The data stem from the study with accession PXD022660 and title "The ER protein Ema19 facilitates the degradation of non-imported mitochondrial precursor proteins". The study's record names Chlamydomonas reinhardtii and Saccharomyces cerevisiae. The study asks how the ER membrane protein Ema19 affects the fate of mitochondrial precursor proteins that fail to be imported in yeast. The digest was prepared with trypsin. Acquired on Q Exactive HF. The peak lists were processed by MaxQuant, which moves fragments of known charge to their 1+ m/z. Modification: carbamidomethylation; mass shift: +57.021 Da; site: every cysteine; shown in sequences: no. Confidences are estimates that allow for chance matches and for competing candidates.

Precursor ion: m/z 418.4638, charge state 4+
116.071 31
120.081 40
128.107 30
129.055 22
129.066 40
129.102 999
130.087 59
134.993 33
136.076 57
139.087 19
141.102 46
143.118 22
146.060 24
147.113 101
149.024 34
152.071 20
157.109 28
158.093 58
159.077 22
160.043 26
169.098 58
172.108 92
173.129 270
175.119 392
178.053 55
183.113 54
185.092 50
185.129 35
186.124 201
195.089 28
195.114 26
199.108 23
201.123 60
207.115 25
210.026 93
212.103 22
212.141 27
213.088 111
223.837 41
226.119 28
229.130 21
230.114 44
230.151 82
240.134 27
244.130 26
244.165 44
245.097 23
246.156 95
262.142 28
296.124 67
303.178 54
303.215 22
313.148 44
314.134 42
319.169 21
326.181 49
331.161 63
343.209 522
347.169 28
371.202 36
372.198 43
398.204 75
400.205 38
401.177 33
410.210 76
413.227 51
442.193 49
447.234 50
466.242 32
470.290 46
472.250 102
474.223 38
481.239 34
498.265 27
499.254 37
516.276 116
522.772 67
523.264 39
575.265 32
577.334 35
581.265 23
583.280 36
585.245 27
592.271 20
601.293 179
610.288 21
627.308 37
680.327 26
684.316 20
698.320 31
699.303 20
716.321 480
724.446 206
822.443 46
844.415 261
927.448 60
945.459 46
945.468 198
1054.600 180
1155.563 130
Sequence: GKPDTQVTKDEEPAR
ID confidence: confident, 98%
Alternatives: n/a
Modified residues: none; Molecular formula: C69H115N21O27; Calculated mass: 1669.8271 Da; Bonds covered: 12 of 14; Organism: Saccharomyces cerevisiae; Precursor neutral mass: 1669.826 Da
Marked peaks: 343.209 -> y3, 716.321 -> y6, 175.119 -> y1, 173.129 -> int VT-CO, 844.415 -> y7, 186.124 -> b2, 945.468 -> y8, 601.293 -> y5, 1155.563 -> y10-NH3, 213.088 -> int PD, 472.250 -> y4, 246.156 -> y2, 172.108 -> y3 2+, 230.151 -> int TK, 398.204 -> b4, 296.124 -> int PDT-H2O, 522.772 -> y9 2+, 927.448 -> y8-H2O, 201.123 -> int VT, 158.093 -> y1-NH3, 169.098 -> b2-NH3, 183.113 -> int VT-H2O, 185.092 -> int PD-CO, 326.181 -> y3-NH3, 442.193 -> int PDTQ, 230.114 -> int TQ, 314.134 -> int PDT, 474.223 -> int TKDE, 499.254 -> b5, 627.308 -> b6, 583.280 -> y5-H2O, 481.239 -> b5-H2O, 157.109 -> y1-H2O, 212.141 -> int TK-H2O, 244.130 -> int KD, 212.103 -> int TQ-H2O, 229.130 -> y2-NH3, 610.288 -> b6-NH3